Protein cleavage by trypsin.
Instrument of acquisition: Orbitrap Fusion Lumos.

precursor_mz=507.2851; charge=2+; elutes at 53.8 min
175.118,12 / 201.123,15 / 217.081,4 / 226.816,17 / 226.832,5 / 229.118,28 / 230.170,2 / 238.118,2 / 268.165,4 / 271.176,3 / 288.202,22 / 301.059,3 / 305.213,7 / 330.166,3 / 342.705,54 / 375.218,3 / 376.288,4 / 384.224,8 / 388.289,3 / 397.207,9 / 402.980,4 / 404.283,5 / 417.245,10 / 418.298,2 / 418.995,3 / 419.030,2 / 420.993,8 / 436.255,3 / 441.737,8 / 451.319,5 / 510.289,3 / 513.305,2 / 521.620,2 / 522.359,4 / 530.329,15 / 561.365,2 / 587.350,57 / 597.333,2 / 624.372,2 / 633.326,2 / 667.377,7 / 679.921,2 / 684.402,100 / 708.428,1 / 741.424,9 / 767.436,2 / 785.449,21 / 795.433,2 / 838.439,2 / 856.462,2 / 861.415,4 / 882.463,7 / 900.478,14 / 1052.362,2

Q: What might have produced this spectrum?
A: LDTPGLEIR (0.99)

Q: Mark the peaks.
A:
- 175.118: y1
- 288.202: y2
- 417.245: y3
- 530.329: y4
- 587.350: y5
- 684.402: y6
- 342.705: y6^2+
- 785.449: y7
- 900.478: y8
- 229.118: b2
- 330.166: b3
- 271.176: y2-NH3
- 513.305: y4-NH3
- 667.377: y6-NH3
- 767.436: y7-H2O
- 384.224: y7-H2O^2+
- 882.463: y8-H2O
- 441.737: y8-H2O^2+
- 201.123: a2
- 217.081: DT internal
- 268.165: PGL internal
- 397.207: PGLE internal
- 510.289: PGLEI internal

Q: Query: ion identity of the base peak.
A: That's y6 at m/z 684.402, in other words the last 6 residues (PGLEIR), charge 1+.

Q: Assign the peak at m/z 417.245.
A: The ion observed at m/z 417.245 is y3. It represents the last 3 residues (EIR), charge 1+.

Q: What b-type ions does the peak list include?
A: b2 and b3.